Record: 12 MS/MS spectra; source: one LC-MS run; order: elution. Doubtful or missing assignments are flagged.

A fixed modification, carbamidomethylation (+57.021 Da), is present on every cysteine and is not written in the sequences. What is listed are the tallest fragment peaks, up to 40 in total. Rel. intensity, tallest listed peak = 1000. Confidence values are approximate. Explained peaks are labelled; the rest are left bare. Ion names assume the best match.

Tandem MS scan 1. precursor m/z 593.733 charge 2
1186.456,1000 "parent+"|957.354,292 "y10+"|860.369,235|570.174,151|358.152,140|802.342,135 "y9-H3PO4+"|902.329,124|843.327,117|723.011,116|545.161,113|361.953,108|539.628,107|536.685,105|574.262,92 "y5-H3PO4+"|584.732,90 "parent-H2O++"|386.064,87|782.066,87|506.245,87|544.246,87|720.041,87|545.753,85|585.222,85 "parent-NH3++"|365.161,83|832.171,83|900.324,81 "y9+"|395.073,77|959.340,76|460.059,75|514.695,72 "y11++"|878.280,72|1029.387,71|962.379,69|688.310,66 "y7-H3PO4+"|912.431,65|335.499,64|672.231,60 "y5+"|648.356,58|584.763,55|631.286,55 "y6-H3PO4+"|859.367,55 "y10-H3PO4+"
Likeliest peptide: TGAGGGGGS(+79.97)PCTK
Certainty: 0.85
Also possible: TGAGGGGGSPCT(+79.97)K, 0.10
The fragments leave the site open.
Modified residues: phosphorylation on S9 | Protein's organism: Homo sapiens | Neutral mass: 1185.451 Da | Residues the ladder does not order: T1-G2, S9-K13

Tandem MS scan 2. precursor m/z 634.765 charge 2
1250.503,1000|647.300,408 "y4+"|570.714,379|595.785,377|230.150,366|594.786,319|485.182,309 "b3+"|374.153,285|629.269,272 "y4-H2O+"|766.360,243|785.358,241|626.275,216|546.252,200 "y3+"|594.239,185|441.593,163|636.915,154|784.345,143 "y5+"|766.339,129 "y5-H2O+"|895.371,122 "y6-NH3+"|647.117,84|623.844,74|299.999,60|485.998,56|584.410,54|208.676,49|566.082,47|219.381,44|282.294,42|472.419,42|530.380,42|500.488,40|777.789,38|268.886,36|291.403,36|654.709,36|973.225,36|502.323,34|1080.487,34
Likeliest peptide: Y(+79.97)IQHTY(+79.97)RK
Certainty: 0.90
Modified residues: phosphorylation on Y1 and phosphorylation on Y6 | Protein's organism: Homo sapiens | Neutral mass: 1267.515 Da | Residues the ladder does not order: Y1-Q3, Y6-K8

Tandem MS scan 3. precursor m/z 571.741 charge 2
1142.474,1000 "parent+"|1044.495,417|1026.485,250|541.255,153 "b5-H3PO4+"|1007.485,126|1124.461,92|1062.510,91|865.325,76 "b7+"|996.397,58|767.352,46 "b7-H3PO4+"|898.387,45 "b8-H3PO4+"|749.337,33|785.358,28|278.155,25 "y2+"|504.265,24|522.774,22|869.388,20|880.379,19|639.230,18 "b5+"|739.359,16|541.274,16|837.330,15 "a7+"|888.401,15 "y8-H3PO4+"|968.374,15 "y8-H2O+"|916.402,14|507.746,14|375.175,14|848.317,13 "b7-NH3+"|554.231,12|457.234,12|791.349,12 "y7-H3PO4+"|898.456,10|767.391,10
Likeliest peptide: RPMSS(+79.97)PEMK
Certainty: 0.75
Also possible: RPMS(+79.97)SPEMK, 0.20
The fragments leave the site open.
Protein's organism: Homo sapiens | Neutral mass: 1141.467 Da

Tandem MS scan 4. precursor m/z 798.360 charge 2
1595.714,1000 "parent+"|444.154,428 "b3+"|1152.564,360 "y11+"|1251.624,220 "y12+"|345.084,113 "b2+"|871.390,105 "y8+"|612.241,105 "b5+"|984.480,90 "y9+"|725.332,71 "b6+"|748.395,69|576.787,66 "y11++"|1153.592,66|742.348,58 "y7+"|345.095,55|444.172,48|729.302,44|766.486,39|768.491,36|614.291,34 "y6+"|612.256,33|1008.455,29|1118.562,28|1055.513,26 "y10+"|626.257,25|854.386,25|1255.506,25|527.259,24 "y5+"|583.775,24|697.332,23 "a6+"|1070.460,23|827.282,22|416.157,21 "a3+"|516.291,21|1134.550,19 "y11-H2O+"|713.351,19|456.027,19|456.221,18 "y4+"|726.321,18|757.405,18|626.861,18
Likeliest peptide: TY(+79.97)VPALEQSADGHK
Certainty: 0.99
Modified residues: phosphorylation on Y2 | Protein's organism: Homo sapiens | Neutral mass: 1594.705 Da | Residues the ladder does not order: T1-Y2, D11-K14

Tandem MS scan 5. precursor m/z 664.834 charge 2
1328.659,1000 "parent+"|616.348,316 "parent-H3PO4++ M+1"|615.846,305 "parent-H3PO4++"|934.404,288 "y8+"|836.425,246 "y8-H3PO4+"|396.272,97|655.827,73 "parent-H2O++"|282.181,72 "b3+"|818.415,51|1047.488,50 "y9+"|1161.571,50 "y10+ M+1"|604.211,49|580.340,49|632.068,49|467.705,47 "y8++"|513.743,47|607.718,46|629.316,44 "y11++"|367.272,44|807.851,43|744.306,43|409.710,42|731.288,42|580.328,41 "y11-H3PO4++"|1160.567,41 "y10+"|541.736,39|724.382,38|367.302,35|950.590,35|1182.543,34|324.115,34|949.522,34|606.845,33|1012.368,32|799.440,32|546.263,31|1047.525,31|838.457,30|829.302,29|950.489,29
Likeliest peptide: APIIPHSGS(+79.97)IEK
Certainty: 0.45
Also possible: APIIPHS(+79.97)GSIEK, 0.45
The fragments leave the site open.
Protein's organism: Homo sapiens | Neutral mass: 1327.653 Da

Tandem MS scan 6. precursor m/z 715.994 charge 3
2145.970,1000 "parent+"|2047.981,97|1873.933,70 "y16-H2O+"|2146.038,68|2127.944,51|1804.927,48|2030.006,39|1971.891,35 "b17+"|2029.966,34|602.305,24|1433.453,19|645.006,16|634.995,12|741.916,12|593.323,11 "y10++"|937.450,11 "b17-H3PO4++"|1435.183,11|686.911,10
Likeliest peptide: SS(+79.97)S(+79.97)PVTELASRSPIRQDR
Certainty: 0.10
Also possible: S(+79.97)SS(+79.97)PVTELASRSPIRQDR, 0.10; SSS(+79.97)PVTELASRS(+79.97)PIRQDR, 0.10; SSS(+79.97)PVT(+79.97)ELASRSPIRQDR, 0.05
The fragments leave the site open.
Neutral mass: 2144.960 Da

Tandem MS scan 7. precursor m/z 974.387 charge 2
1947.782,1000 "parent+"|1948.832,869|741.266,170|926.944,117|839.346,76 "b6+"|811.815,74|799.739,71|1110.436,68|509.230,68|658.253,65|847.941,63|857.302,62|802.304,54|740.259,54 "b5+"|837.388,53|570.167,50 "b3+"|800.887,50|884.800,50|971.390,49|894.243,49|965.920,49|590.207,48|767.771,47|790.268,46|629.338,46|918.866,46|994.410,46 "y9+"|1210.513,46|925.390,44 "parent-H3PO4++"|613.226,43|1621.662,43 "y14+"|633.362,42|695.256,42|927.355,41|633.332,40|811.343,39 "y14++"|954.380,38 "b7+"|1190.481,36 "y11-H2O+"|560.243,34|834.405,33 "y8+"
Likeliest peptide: YYY(+79.97)AVVDCDSPETASK
Certainty: 0.90
Modified residues: phosphorylation on Y3 | Protein's organism: Homo sapiens | Neutral mass: 1946.759 Da | Residues the ladder does not order: A4-V5, D9-K16

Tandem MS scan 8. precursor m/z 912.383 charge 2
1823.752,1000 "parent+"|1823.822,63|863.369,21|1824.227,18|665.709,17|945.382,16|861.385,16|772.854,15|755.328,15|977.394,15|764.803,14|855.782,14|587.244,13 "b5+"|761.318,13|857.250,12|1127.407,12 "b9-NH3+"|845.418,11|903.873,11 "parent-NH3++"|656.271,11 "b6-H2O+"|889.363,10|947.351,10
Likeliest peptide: GREDESY(+79.97)NISEVMSK
Certainty: 0.30
Also possible: GREDES(+79.97)YNISEVMSK, 0.25
The fragments leave the site open.
Neutral mass: 1822.751 Da

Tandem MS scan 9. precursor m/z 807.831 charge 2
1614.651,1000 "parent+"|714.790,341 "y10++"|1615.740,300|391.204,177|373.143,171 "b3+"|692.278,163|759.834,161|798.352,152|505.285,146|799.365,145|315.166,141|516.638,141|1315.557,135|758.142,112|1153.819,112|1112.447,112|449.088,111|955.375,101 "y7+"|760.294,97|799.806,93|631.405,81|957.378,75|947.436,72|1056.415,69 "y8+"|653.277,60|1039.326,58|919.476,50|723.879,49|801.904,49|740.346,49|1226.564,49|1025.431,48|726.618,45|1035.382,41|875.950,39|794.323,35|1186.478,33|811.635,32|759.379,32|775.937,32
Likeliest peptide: ADWWTNTAHY(+79.97)NR
Certainty: 0.55
Also possible: ADWWTNT(+79.97)AHYNR, 0.30
The fragments leave the site open.
Protein's organism: Homo sapiens | Neutral mass: 1613.647 Da

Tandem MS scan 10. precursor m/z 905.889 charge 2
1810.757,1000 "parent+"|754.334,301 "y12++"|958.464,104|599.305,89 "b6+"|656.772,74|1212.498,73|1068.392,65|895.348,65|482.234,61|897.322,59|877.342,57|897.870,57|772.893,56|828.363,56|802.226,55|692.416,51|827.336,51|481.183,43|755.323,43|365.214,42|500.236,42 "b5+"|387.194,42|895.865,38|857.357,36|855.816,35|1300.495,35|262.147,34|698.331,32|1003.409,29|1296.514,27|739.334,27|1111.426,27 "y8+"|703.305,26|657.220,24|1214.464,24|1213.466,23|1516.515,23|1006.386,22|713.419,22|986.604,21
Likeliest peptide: SSEPVVTM(+15.99)SVEY(+79.97)QMK
Certainty: 0.65
Also possible: SSEPVVTM(+15.99)S(+79.97)VEYQMK, 0.20
The fragments leave the site open.
Protein's organism: Homo sapiens | Neutral mass: 1809.763 Da

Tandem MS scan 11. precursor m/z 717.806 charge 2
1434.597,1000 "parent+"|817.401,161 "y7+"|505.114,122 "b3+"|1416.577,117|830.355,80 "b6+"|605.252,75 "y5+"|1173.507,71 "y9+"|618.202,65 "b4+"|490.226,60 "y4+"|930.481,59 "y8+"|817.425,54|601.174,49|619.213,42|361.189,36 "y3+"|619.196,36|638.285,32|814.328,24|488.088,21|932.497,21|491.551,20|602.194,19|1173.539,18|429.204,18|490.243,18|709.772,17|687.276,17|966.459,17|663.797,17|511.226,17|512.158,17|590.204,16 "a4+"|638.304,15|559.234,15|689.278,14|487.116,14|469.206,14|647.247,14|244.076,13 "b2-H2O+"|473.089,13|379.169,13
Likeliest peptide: CTY(+79.97)LVLDEADR
Certainty: 0.99
Modified residues: phosphorylation on Y3 | Protein's organism: Homo sapiens | Neutral mass: 1433.597 Da | Residues the ladder does not order: C1-T2, V5-L6, A9-R11

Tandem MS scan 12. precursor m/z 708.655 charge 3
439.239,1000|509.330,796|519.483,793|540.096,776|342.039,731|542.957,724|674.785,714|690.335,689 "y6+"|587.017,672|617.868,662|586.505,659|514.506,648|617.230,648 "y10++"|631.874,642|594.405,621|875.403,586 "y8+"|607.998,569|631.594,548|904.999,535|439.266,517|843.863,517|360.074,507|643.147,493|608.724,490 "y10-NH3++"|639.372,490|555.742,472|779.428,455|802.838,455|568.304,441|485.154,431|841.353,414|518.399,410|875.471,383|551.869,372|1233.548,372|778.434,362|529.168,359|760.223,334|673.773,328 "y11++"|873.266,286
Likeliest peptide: KFYPLEIDY(+79.97)GQDEEAVK
Certainty: 0.90
Modified residues: phosphorylation on Y9 | Protein's organism: Homo sapiens | Neutral mass: 2122.943 Da | Residues the ladder does not order: K1-E6, D8-Y9, G10-Q11, D12-K17

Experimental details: Taxon: Homo sapiens. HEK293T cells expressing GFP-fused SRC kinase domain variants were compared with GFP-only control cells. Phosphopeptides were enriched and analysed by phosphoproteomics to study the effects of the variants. Conditions of this sample: strain: HEK293T; material: cell lysate; extract: TiO2 phosphopeptide enrichment. Protein digestion was performed with trypsin.